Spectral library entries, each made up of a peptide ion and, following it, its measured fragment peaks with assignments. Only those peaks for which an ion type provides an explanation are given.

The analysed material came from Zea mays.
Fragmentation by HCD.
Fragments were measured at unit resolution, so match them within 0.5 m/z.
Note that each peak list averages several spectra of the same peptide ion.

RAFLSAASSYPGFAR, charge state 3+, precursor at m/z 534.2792
<peaks>
[135.98,6113] [Imm-Y]
[175.09,1561] [y1]
[274.26,2430] [y5++]
[359.41,715] [b7++]
[393.37,662] [y3]
[450.29,1919] [y4]
[451.33,732] [y4 isotope]
[488.43,657] [b4]
[530.34,847] [y5-NH3]
[547.38,10000] [y5]
[548.39,2969] [y5 isotope]
[557.42,1615] [b5-H2O or y11++]
[575.46,1465] [b5]
[618.50,1218] [a6]
[646.47,3972] [b6]
[647.48,1509] [b6 isotope]
[710.48,1209] [y6]
[717.50,1453] [b7]
[718.53,778] [b7 isotope]
[786.54,1146] [b8-H2O]
[787.62,523] [b8-H2O isotope]
[797.45,1282] [y7]
[798.44,657] [y7 isotope]
[804.58,649] [b8]
[873.54,2834] [b9-H2O]
[874.57,1140] [b9-H2O isotope]
[884.49,1782] [y8]
[885.55,831] [y8 isotope]
[891.65,1578] [b9]
[892.62,818] [b9 isotope]
[1026.58,747] [y10]
[1054.60,548] [b10]
</peaks>
ID confidence: very strong, 99%